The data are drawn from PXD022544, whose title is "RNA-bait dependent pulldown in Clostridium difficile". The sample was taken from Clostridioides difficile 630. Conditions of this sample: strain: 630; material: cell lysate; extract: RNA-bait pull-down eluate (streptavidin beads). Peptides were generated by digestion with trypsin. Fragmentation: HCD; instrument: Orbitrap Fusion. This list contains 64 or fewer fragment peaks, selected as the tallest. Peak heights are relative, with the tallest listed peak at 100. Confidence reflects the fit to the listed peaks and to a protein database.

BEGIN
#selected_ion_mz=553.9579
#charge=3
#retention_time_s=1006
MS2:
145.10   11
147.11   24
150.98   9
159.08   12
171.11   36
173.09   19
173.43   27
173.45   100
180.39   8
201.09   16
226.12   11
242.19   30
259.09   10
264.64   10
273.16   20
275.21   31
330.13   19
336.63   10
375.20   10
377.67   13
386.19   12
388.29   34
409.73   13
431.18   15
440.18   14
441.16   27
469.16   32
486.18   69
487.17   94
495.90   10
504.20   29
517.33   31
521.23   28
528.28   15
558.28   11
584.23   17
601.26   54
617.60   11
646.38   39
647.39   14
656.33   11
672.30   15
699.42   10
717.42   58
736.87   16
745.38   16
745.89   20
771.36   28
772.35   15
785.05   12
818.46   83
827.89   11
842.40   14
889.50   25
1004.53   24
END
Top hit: AVKDNQDATAEELKK
Reliability: very high
Mods: none; Molecular formula: C69H118N20O27; Calculated mass: 1658.8475 Da; Share of listed intensity explained: 50%; Cleavages seen: 11 of 14; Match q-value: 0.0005; Neutral mass: 1658.852 Da; Residues the ladder does not order: A1-V2, K3-N5
Annotated peaks: 145.10 -> int AT-CO | 147.11 -> y1 | 171.11 -> b2 | 173.09 -> int AT | 201.09 -> int AE | 242.19 -> int LK | 259.09 -> int EE | 264.64 -> b5++ | 275.21 -> y2 | 330.13 -> int AEE | 377.67 -> b7-NH3++ | 386.19 -> b7++ | 388.29 -> y3 | 409.73 -> y7++ | 431.18 -> int TAEE | 517.33 -> y4 | 528.28 -> b5 | 558.28 -> y10-NH3++ | 646.38 -> y5 | 656.33 -> b6 | 717.42 -> y6 | 736.87 -> y13-NH3++ | 745.38 -> y13++ | 745.89 -> y13++ isotope | 771.36 -> b7 | 818.46 -> y7 | 842.40 -> b8 | 889.50 -> y8 | 1004.53 -> y9